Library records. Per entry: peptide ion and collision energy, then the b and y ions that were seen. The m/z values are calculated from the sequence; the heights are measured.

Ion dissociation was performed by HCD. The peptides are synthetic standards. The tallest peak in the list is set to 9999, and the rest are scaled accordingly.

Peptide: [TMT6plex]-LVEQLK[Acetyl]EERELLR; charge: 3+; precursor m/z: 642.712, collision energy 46
175.119 | 9999 y1
288.203 | 1300 y2
343.254 | 6298 b1
343.719 | 1000 y5^2+
401.287 | 1999 y3
408.240 | 1100 y6^2+
442.323 | 5000 b2
530.330 | 1700 y4
557.814 | 200 y8^2+
571.365 | 5698 b3
614.356 | 300 y9^2+
678.386 | 400 y10^2+
698.904 | 400 b9^2+
699.424 | 3798 b4
742.907 | 300 y11^2+
763.425 | 400 b10^2+
792.441 | 400 y12^2+
812.508 | 1200 b5
815.473 | 100 y6
819.967 | 100 b11^2+
982.613 | 200 b6
1111.656 | 100 b7

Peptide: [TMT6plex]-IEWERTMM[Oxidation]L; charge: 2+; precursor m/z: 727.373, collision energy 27
279.137 | 4899 y2
343.254 | 9999 b1
410.178 | 1400 y3
472.297 | 8197 b2
522.787 | 3100 b6^2+
588.308 | 3200 b7^2+
658.376 | 4799 b3
661.825 | 9999 b8^2+
667.327 | 3501 y5
787.419 | 5000 b4
796.369 | 1300 y6
982.448 | 4199 y7
1111.491 | 5400 y8
1175.608 | 1500 b7

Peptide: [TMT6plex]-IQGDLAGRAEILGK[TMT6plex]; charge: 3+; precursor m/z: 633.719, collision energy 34
343.254 | 1904 b1
376.276 | 1428 y1
433.297 | 4760 y2
471.313 | 476 b2
520.806 | 1428 b8^2+
546.381 | 1904 y3
620.846 | 2380 b10^2+
628.898 | 9999 y10^2+
643.361 | 4760 b4
659.465 | 1428 y4
714.922 | 952 y12^2+
756.445 | 476 b5
778.952 | 2380 y13^2+
859.545 | 952 y6

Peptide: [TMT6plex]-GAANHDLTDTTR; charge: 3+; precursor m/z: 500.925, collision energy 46
175.119 | 4399 y1
276.167 | 600 y2
287.192 | 1300 b1
340.688 | 600 b5^2+
353.690 | 700 y6^2+
358.229 | 4399 b2
377.214 | 4099 y3
398.201 | 1800 b6^2+
429.266 | 5698 b3
492.241 | 1000 y4
543.309 | 9999 b4
593.289 | 1600 y5
706.373 | 1999 y6
821.400 | 1200 y7
958.459 | 200 y8

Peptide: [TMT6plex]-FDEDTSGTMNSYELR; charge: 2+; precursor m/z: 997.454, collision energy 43
175.119 | 9999 y1
288.203 | 8500 y2
377.239 | 2900 b1
417.246 | 700 y3
492.266 | 8300 b2
580.309 | 900 y4
621.308 | 2400 b3
667.341 | 1100 y5
736.335 | 6498 b4
781.384 | 700 y6
837.383 | 1899 b5
912.424 | 800 y7
924.415 | 1400 b6
981.436 | 1700 b7
1070.494 | 900 y9
1082.484 | 1400 b8
1157.526 | 700 y10
1213.524 | 900 b9
1258.573 | 3701 y11
1327.567 | 500 b10
1373.600 | 500 y12
1502.643 | 800 y13

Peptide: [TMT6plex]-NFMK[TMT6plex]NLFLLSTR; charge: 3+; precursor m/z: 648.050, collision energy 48
175.119 | 8798 y1
276.167 | 1500 y2
344.213 | 6298 b1
363.199 | 2199 y3
476.283 | 3200 y4
490.294 | 3501 b4^2+
491.282 | 4599 b2
547.315 | 9999 b5^2+
589.367 | 1800 y5
603.857 | 5898 b6^2+
622.322 | 2199 b3
677.391 | 4099 b7^2+
726.434 | 400 y10^2+
733.933 | 900 b8^2+
736.435 | 1899 y6
849.519 | 1200 y7
963.562 | 1000 y8
1093.623 | 400 b5

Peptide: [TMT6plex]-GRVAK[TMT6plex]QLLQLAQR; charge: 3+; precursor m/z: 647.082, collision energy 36
175.119 | 9999 y1
549.861 | 2500 b6^2+
606.403 | 2500 b7^2+
662.945 | 2500 b8^2+
726.974 | 7499 b9^2+
783.516 | 2500 b10^2+
819.035 | 2500 b11^2+
883.064 | 7499 b12^2+

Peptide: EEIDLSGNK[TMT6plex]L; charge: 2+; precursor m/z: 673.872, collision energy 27
259.092 | 3701 b2
372.177 | 1000 b3
430.774 | 600 y6^2+
487.203 | 2500 b4
489.360 | 1200 y2
544.829 | 1400 y8^2+
600.288 | 1200 b5
603.403 | 1300 y3
608.325 | 1500 b9^2+
609.351 | 300 y9^2+
660.424 | 6899 y4
687.320 | 500 b6
747.456 | 9999 y5
860.540 | 2099 y6
975.567 | 3401 y7
1088.651 | 700 y8